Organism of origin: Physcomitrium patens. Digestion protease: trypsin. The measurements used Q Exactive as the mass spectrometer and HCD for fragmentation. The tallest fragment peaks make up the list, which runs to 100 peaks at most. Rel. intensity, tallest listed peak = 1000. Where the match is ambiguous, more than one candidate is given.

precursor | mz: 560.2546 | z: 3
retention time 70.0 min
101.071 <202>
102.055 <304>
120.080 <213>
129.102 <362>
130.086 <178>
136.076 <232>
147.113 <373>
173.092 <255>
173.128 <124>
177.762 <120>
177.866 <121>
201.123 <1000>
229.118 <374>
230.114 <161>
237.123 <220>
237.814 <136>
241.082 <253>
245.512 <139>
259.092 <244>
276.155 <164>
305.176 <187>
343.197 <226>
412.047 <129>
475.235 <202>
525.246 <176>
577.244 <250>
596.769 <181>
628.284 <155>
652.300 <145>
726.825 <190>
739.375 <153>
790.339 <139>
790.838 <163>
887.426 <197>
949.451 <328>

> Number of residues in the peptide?
Residue count: 14.

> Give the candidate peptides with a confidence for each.
1. VEEEENPFKGDEEK (99%)

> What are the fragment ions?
{"imm(E)": 102.055, "imm(F)": 120.080, "y1-18": 129.102, "y1-17": 130.086, "y1": 147.113, "a2": 201.123, "b2": 229.118, "int EE-18": 241.082, "int EE": 259.092, "y2": 276.155, "y8(2+)": 475.235, "y5": 577.244, "y13(2+)": 790.339, "y13(2+) M+1": 790.838}

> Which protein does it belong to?
Uncharacterized protein (LOC112275049, A0A2K1IMV6), residues 333 to 346.

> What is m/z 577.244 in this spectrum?
The peak at m/z 577.244 is assigned to y5, which represents the last 5 residues (GDEEK), charge 1+.

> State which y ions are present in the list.
y1, y2, y5, y8 and y13.